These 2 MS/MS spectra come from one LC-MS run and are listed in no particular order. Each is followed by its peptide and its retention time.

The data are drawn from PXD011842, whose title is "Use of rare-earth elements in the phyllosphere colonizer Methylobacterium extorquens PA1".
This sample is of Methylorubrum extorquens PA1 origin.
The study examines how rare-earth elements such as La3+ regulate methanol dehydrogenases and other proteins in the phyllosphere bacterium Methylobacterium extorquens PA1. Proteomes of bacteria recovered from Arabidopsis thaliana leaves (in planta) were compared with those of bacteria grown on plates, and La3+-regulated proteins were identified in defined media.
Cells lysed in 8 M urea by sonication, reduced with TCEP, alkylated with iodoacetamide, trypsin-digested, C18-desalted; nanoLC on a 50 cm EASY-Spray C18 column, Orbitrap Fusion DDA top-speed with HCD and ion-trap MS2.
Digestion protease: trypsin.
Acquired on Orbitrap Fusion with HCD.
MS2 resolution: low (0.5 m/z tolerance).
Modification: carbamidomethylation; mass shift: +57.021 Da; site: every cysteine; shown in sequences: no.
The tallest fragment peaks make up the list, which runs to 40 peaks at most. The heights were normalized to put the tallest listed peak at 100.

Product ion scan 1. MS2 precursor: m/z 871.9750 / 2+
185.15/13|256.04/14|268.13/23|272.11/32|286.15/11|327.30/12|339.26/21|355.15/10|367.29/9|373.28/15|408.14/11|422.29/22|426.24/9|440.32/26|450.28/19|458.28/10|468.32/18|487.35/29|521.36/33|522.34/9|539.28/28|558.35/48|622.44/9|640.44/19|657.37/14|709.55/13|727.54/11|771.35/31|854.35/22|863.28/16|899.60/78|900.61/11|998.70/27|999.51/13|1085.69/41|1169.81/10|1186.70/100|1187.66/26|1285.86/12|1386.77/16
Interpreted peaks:
185.15 b2
268.13 b3-H2O
272.11 y2
286.15 b3
339.26 b4-H2O
373.28 y3
440.32 b5-H2O
450.28 y8^2
458.28 b5
487.35 y4
539.28 b6-H2O
558.35 y5
640.44 b7-H2O or y6-NH3
657.37 y6
727.54 b8-H2O
771.35 y7
863.28 parent-H2O^2
899.60 y8
900.61 y8 isotope
998.70 y9
999.51 y9 isotope
1085.69 y10
1186.70 y11
1187.66 y11 isotope
1285.86 y12
1386.77 y13
Candidate: LATATVTSVQNVANTPR
Conf.: confident
Also possible: n/a
Eluted at 47.7 min

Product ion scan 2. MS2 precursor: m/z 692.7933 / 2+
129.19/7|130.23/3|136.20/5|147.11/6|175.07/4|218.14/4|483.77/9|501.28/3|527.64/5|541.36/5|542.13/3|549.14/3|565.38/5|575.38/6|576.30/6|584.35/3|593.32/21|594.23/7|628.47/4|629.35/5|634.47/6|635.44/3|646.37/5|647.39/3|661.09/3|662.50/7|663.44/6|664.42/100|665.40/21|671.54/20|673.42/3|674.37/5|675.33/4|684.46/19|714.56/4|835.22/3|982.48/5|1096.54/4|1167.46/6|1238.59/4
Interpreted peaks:
129.19 y1-H2O
136.20 imm Y
175.07 b1
218.14 y2
483.77 y8^2
541.36 y9^2
575.38 b4
673.42 b5-NH3
835.22 b6-H2O
982.48 b7
1096.54 b8
1167.46 b9
1238.59 b10
Candidate: [Carbamyl]-MEDRDYENAAK
Conf.: probable
Also possible: n/a
Eluted at 30.4 min